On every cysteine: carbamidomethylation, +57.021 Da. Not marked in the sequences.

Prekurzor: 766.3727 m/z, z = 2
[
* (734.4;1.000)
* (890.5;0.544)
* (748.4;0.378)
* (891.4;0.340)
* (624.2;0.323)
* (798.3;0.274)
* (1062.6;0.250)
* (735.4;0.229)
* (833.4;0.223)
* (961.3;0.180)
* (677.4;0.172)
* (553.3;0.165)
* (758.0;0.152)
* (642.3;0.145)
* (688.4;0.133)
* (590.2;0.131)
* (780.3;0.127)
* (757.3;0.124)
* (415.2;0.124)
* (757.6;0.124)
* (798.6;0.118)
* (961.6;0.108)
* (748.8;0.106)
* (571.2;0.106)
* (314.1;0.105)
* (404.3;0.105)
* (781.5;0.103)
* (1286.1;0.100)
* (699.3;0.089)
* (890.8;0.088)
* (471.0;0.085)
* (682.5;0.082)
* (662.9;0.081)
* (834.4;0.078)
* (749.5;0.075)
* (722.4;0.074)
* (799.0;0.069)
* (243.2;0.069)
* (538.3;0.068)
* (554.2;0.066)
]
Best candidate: GVAGGQTAGVGSDASAAR
Est. probability: 0.99
Modified residues: none | Calculated monoisotopic mass: 1530.7386 Da | Intensity explained: 66% | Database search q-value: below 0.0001 | Protein: Chromo domain-containing protein (AB1Y20_007126, A0AB34J3N3) | Protein's organism: Prymnesium parvum | Measured neutral mass: 1530.731 Da
Interpreted peaks: y4 404.3, y6 590.2, y7 677.4, y8 734.4, y9 833.4, y10 890.5, y11 961.3, y12 1062.6, y16^2+ 688.4, b7 571.2, b8 642.3, b9 699.3, b10 798.3, b7-18 553.3, b9-17 682.5, b10-18 780.3, a5 314.1, y14^2+ or b8-18 624.2, p-18^2+ 757.3, y8 M+1 735.4, y9 M+1 834.4

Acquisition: The sample was sourced from Prymnesium parvum. Experimental condition: strain: 12B1; material: lyophilized cell pellet; extract: tryptic peptides (urea/SDS lysate). Cleaved with trypsin. The instrument in this experiment was Orbitrap Fusion; ions were fragmented by CID. Low-resolution MS/MS; allow 0.5 m/z on fragment masses.